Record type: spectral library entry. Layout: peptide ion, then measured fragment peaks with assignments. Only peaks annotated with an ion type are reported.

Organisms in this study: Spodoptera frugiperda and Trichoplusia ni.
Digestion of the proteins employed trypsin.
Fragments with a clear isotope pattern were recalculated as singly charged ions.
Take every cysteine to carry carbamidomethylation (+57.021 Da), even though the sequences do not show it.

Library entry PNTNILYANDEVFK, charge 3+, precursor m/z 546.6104
- 120.0807 [0.39] <immonium F>
- 129.1022 [0.18] <y1-H2O>
- 130.0863 [0.09] <y1-NH3>
- 136.0759 [0.73] <immonium Y>
- 147.1126 [0.13] <y1>
- 294.1815 [0.15] <y2>
- 319.1634 [0.15] <y5²⁺>
- 348.1921 [0.10] <internal-LYA>
- 359.1229 [0.11] <internal-NDE>
- 393.2568 [0.10] <y3>
- 427.1942 [0.53] <b4>
- 540.2764 [0.91] <b5>
- 653.3492 [0.11] <b6>
- 751.3663 [0.33] <y6>
- 822.3947 [0.67] <y7>
- 985.4702 [1.00] <y8>
Posterior probability: 99%

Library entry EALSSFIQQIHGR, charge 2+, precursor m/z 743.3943
- 120.0805 [0.08] <immonium F>
- 173.0923 [0.12] <a2>
- 173.1285 [0.03] <internal-LS-CO>
- 175.1196 [0.07] <y1>
- 183.0765 [0.10] <b2-H2O>
- 201.0871 [0.34] <b2>
- 201.1232 [0.07] <internal-LS>
- 232.1403 [0.18] <y2>
- 233.1661 [0.04] <internal-FI-CO>
- 261.1607 [0.03] <internal-FI>
- 296.1596 [0.07] <b3-H2O>
- 314.1749 [0.02] <b3>
- 352.1741 [0.04] <y3-NH3>
- 369.1988 [0.33] <y3>
- 383.1957 [0.08] <b4-H2O>
- 470.2245 [0.04] <b5-H2O>
- 482.2845 [0.13] <y4>
- 543.2922 [0.02] <y9²⁺>
- 586.8094 [0.03] <y10²⁺>
- 610.3439 [0.20] <y5>
- 617.2886 [0.03] <b6-H2O>
- 635.3062 [0.03] <b6>
- 721.3760 [0.11] <y6-NH3>
- 734.3878 [0.03] <precursor-H2O²⁺>
- 738.4022 [0.56] <y6>
- 851.4857 [0.50] <y7>
- 998.5558 [0.59] <y8>
- 1085.5815 [0.62] <y9>
- 1172.6182 [1.00] <y10>
- 1285.6982 [0.24] <y11>
- 1485.7797 [0.25] <precursor>
Posterior probability: 99%

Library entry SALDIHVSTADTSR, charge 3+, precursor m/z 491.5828
- 131.0815 [0.78] <a2>
- 159.0763 [0.23] <b2>
- 175.1189 [0.08] <y1>
- 237.1337 [0.05] <internal-HV>
- 244.1661 [0.71] <a3>
- 251.1497 [0.06] <internal-IH>
- 363.2006 [0.10] <y3>
- 366.1778 [0.11] <internal-DIH>
- 478.2266 [0.11] <y4>
- 549.2714 [0.08] <y5>
- 601.2979 [0.13] <y11²⁺>
- 650.3114 [0.20] <y6>
- 657.8323 [0.22] <y12²⁺>
- 719.3307 [0.07] <y7-H2O>
- 737.3447 [1.00] <y7>
- 836.4108 [0.74] <y8>
- 973.4705 [0.69] <y9>
Posterior probability: 99%